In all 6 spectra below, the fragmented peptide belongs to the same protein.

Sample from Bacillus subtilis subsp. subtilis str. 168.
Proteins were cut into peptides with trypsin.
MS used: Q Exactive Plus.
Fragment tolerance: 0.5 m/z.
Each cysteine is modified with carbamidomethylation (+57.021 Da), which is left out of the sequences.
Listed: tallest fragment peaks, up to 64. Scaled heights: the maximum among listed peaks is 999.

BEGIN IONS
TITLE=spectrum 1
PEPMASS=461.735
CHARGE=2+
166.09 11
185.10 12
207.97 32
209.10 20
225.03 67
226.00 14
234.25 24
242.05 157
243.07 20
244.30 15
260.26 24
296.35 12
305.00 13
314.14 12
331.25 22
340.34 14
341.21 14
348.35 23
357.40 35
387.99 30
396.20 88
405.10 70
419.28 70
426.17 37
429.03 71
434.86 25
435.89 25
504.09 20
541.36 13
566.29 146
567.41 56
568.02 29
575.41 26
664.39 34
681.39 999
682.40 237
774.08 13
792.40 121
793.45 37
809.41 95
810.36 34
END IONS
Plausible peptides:
1) LQDFANSK	very strong
Annotated peaks: {"681.39": "y6", "682.40": "y6 isotope", "242.05": "b2", "566.29": "y5", "792.40": "y7-NH3", "809.41": "y7", "396.20": "y7-H2O++", "419.28": "y4", "225.03": "b2-NH3", "567.41": "y5 isotope", "793.45": "y7-NH3 isotope", "357.40": "b3", "664.39": "y6-NH3", "810.36": "y7 isotope", "575.41": "b5", "234.25": "y2", "348.35": "y3", "331.25": "y3-NH3"}

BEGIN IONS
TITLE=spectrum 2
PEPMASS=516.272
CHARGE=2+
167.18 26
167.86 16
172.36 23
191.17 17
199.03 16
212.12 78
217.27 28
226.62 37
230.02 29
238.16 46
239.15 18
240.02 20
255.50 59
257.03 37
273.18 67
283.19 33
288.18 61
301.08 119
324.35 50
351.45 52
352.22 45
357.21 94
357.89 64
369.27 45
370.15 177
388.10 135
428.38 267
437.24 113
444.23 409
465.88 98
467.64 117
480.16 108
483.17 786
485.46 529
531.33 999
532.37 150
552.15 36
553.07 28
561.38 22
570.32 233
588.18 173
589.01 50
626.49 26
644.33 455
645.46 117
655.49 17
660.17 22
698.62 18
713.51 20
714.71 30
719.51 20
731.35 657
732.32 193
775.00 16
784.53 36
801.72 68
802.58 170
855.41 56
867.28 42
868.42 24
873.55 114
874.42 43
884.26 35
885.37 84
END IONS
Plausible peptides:
1) GTAASISPAEK	very strong
Annotated peaks: {"531.33": "y5", "483.17": "b6-H2O", "731.35": "y7", "644.33": "y6", "444.23": "y4", "428.38": "y9-H2O++", "570.32": "b7-H2O", "732.32": "y7 isotope", "370.15": "b5-H2O", "588.18": "b7", "802.58": "y8", "532.37": "y5 isotope", "388.10": "b5", "301.08": "b4", "645.46": "y6 isotope", "873.55": "y9", "437.24": "y9++", "357.21": "y7-H2O++", "885.37": "b10", "212.12": "b3-H2O", "273.18": "a4", "855.41": "y9-H2O", "589.01": "b7 isotope", "874.42": "y9 isotope", "283.19": "b4-H2O", "230.02": "b3"}

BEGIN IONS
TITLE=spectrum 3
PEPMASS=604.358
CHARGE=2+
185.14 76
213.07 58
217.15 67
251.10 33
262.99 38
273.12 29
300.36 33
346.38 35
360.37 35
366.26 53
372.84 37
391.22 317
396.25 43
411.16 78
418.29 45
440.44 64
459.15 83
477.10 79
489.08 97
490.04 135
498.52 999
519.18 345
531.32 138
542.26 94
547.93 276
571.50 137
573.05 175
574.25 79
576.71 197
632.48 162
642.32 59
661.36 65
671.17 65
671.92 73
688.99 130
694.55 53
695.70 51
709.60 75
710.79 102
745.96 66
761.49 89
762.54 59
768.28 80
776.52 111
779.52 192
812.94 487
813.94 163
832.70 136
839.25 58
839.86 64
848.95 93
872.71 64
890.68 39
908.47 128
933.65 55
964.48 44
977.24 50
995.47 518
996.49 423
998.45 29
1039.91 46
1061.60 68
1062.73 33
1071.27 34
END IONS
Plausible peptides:
1) IVSEFIKPFK	very strong
Annotated peaks: {"498.52": "y8++", "995.47": "y8", "519.18": "y4", "391.22": "y3", "547.93": "y9++", "779.52": "y6", "632.48": "y5", "531.32": "b9++", "908.47": "y7", "761.49": "y6-H2O", "411.16": "b4-H2O", "185.14": "a2", "1061.60": "b9", "661.36": "a6", "213.07": "b2", "1062.73": "b9 isotope", "300.36": "b3"}

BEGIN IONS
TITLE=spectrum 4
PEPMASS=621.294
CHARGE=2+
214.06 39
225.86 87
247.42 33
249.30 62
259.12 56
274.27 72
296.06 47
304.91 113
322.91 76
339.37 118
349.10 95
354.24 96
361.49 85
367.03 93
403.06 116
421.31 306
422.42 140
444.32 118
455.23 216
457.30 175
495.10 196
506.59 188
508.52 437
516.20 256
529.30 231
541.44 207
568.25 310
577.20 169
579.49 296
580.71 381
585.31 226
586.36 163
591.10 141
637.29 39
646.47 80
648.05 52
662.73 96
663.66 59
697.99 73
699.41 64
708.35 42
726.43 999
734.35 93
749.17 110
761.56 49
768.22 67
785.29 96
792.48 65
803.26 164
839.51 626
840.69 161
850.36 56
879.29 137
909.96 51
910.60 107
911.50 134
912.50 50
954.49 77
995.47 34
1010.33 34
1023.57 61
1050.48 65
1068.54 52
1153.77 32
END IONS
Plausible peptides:
1) SDEAIM[+15.9949]ASFVR	very strong
Annotated peaks: {"726.43": "y6", "839.51": "y7", "508.52": "y4", "421.31": "y3", "579.49": "y5", "516.20": "b5", "840.69": "y7 isotope", "403.06": "b4", "910.60": "y8", "734.35": "b7", "274.27": "y2", "1050.48": "b10-NH3", "708.35": "y6-H2O"}

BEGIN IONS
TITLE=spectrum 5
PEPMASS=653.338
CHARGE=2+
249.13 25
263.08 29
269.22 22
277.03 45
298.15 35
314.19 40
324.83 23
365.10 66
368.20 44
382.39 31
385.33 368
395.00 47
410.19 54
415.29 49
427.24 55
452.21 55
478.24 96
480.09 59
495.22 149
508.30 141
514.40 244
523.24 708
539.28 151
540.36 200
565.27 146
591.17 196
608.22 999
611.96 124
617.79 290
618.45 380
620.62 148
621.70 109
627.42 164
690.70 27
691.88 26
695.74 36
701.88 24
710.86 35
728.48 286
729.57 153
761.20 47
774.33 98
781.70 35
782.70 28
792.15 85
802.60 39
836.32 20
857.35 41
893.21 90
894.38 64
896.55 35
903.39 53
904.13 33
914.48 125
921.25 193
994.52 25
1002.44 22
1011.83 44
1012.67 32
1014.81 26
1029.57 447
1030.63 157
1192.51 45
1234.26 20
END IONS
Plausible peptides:
1) LYDGETLEPLR	very strong
Annotated peaks: {"1029.57": "y9", "385.33": "y3", "728.48": "y6", "514.40": "y4", "627.42": "y5", "1030.63": "y9 isotope", "729.57": "y6 isotope", "914.48": "y8", "774.33": "b7-H2O", "903.39": "b8-H2O", "368.20": "y3-NH3", "314.19": "y5++", "896.55": "y8-H2O", "249.13": "a2"}

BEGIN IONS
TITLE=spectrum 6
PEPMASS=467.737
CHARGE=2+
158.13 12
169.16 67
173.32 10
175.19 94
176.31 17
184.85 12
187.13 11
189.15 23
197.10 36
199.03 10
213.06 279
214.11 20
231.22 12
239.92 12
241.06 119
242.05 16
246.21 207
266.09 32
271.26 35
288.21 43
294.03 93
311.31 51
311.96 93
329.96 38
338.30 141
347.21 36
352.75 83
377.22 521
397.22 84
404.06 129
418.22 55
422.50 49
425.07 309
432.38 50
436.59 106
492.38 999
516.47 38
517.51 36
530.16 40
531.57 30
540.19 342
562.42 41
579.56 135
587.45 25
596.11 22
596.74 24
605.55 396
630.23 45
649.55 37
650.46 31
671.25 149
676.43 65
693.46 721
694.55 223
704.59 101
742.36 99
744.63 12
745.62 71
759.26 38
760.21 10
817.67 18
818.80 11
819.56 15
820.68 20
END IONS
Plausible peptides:
1) ETVLDMAR	very strong
Annotated peaks: {"492.38": "y4", "377.22": "y3", "605.55": "y5", "213.06": "b2-H2O", "246.21": "y2", "704.59": "y6", "742.36": "b7-H2O", "175.19": "y1", "352.75": "y6++", "587.45": "y5-H2O"}

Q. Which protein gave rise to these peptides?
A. Surfactin synthase subunit 1 (srfAA, P27206).